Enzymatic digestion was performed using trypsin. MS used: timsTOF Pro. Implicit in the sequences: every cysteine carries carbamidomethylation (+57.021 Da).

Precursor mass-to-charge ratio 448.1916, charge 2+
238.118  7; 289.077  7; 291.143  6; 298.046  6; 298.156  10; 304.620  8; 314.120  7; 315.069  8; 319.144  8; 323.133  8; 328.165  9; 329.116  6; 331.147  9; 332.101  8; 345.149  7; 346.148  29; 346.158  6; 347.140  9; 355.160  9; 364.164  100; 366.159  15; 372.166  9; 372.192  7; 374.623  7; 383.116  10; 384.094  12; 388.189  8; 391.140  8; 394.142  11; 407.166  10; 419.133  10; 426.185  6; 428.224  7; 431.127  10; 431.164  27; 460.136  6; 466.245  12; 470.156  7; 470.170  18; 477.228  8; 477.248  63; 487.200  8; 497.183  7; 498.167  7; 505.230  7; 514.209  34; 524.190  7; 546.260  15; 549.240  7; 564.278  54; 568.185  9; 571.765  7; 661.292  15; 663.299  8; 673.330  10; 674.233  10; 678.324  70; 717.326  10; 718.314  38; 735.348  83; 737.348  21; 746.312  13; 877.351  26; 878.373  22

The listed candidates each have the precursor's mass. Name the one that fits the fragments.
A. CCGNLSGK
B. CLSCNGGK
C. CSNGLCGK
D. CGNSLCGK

Answer: D
Matches among the b and y ions: 1 for A, 1 for B, 4 for C and 7 for D.

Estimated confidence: 99%
Identified fragments: {"364.164": "y3", "477.248": "y4", "564.278": "y5", "678.324": "y6", "735.348": "y7", "332.101": "b3", "419.133": "b4", "347.140": "y3-NH3", "661.292": "y6-NH3", "331.147": "y6-NH3²⁺", "717.326": "y7-H2O", "718.314": "y7-NH3", "514.209": "b5-H2O", "674.233": "b6-H2O", "391.140": "a4"}